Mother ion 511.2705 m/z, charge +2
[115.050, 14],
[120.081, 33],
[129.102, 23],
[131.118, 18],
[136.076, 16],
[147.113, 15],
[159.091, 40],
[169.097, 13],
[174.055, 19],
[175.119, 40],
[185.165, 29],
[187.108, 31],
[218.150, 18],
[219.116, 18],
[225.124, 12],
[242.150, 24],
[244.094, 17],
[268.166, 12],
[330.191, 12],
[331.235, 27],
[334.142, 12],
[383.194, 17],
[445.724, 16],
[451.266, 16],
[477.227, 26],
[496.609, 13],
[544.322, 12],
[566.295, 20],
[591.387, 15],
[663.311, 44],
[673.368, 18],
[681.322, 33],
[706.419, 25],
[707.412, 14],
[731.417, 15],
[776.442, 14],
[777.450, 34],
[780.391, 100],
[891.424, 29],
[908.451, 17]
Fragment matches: 780.391 (y6+), 663.311 (y5-H2O+), 175.119 (y1+), 681.322 (y5+), 891.424 (y7-NH3+), 242.150 (b2+), 566.295 (y4+), 908.451 (y7+), 451.266 (y3+), 445.724 (y7-H2O++), 136.076 (Y immonium), 225.124 (b2-NH3+)
Rank 1: LQVDDYLR
Reliability: confident
Mods: none
Molecular formula: C45H72N12O15
Share of listed intensity explained: 40%
Backbone bonds with an ion: 6 of 7
From protein: NADH dehydrogenase-like protein Rv1812c (Rv1812c, P9WJJ1)
Position in protein: 271-278
Order taken from the database: Y6-L7
Looks chimeric with: GGEADFILAK, 2+, precursor 510.77. Ions: 115.050 (b2+), 147.113 (y1+), 218.150 (y2+), 244.094 (b3+), 331.235 (y3+), 591.387 (y5+), 706.419 (y6+), 777.450 (y7+)

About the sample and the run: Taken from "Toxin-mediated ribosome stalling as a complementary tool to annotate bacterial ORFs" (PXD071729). Source organism: Mycobacterium tuberculosis H37Rv. Digestion was done with trypsin. Spectra from Orbitrap Eclipse.